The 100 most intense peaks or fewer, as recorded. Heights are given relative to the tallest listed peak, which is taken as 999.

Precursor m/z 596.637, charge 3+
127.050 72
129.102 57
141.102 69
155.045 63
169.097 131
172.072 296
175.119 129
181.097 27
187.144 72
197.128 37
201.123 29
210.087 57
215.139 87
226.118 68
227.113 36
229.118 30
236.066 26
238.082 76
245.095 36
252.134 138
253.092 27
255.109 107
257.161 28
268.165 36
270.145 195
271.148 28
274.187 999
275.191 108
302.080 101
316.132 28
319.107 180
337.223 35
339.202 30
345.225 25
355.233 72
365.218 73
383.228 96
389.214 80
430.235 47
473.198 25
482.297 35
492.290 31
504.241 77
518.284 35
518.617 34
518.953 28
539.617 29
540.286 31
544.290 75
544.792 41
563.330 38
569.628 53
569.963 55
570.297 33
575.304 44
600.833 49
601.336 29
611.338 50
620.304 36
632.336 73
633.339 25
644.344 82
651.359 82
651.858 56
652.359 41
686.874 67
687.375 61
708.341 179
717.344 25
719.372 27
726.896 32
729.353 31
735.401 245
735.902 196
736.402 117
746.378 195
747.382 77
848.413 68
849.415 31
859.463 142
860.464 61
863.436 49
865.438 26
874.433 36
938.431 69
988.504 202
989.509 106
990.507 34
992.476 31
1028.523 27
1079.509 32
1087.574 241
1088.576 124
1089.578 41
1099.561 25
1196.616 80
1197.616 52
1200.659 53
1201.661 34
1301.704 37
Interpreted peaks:
- y1 +R, 175.119
- y2 +V, 274.187
- y3 +D, 389.214
- y4 +D, 504.241
- y5 +K, 632.336
- y6 +N, 746.378
- y7 +I, 859.463
- y7^2+, 430.235
- y8 +E, 988.504
- y9 +V, 1087.574
- y9^2+, 544.290
- y10 +I, 1200.659
- y10^2+, 600.833
- y11 +T, 1301.704
- y11^2+, 651.359
- y12^2+ +A, 686.874
- y13^2+ +P, 735.401
- y14^3+ +M(ox), 539.617
- b2 +GN, 172.072
- b3 +M(ox), 319.107
- y2-NH3, 257.161
- y6-NH3, 729.353
- b2-NH3, 155.045
- b3-CH4SO, 255.109
- b3-NH3, 302.080
- b8-CH4SO, 736.402
- b9-CH4SO, 865.438
- prec-CH4SO^3+, 575.304
- internal PA-CO, 141.102
- internal PA, 169.097
- internal TI-CO, 187.144
- internal TI-H2O, 197.128
- internal VE-CO, 201.123
- internal TI, 215.139
- internal VE, 229.118
- internal M(ox)P, 245.095
- internal PAT-H2O, 252.134
- internal PAT, 270.145
- internal M(ox)PA, 316.132
- internal PATI, 383.228
- internal NKDD, 473.198
- internal PATIV, 482.297
- internal PATIVE, 611.338
- internal PAT M+1, 271.148
- y2 M+1, 275.191
- y9^2+ M+1, 544.792
- y10^2+ M+1, 601.336
- y5 M+1, 633.339
- y11^2+ M+1, 651.858
- y11^2+ M+2, 652.359
- y12^2+ M+1, 687.375
- y13^2+ M+1, 735.902
- y6 M+1, 747.382
- y7 M+1, 860.464
- y8 M+1, 989.509
- y8 M+2, 990.507
- y9 M+1, 1088.576
- y9 M+2, 1089.578
- y10 M+1, 1201.661
Shortlist:
1. GNM(ox)PATIVEINKDDVR (near certain)
PTMs: oxidation on M3; Calculated mass: 1786.8883 Da; Backbone bonds with an ion: 14 of 15; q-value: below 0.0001; Species: Aliivibrio salmonicida

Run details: The biological material was derived from Aliivibrio salmonicida LFI1238. Recorded for this sample: strain: LFI1238; medium: minimal medium with 1% beta-chitin as sole carbon source; time: mid-exponential phase. The proteins underwent trypsin digestion. Recorded with HCD fragmentation (instrument: Q Exactive).